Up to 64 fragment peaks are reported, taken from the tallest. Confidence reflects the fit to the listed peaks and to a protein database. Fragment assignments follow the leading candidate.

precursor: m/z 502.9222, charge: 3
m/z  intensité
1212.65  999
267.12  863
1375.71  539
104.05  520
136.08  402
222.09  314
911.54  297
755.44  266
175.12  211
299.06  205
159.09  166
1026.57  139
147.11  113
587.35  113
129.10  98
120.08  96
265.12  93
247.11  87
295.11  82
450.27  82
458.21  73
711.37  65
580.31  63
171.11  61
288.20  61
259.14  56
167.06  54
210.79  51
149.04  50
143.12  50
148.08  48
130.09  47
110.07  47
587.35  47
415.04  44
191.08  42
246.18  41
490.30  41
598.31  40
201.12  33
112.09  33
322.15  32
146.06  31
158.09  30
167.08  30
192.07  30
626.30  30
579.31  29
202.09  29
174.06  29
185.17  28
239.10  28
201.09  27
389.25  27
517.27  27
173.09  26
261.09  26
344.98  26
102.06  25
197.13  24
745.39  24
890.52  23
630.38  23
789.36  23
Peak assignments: 175.12 y(1), 389.25 y(3), 490.30 y(4), 587.35 y(5), 755.44 y(7), 911.54 y(8), 1026.57 y(9), 1212.65 y(10), 1375.71 y(11), 295.11 b(2), 158.09 y(1)-NH3, 259.14 y(2)-NH3, 598.31 y(10)-NH3++, 267.12 a(2), 458.21 WDR internal, 104.05 M immonium, 112.09 R-NH3 immonium, 136.08 Y immonium, 159.09 W immonium
Candidate sequences:
#1 MYWDRPAPTITR [high, 99%]
Molecular formula: C68H103N19O18S
Explained intensity: 66%
Cleavages seen: 9 of 11
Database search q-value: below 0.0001
Protein match: Type II methyltransferase M1.BsuMI (ydiO, O34939)
Location: 350-361

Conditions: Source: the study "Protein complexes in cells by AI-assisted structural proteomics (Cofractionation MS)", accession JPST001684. The sample was sourced from Bacillus subtilis subsp. subtilis str. 168. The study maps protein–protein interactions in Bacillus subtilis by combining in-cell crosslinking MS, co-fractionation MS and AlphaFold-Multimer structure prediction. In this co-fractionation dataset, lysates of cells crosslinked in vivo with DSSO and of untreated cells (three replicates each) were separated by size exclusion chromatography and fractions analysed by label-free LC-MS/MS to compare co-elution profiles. Recorded for this sample: strain: 168. Proteolysis was carried out with trypsin. MS used: Q Exactive.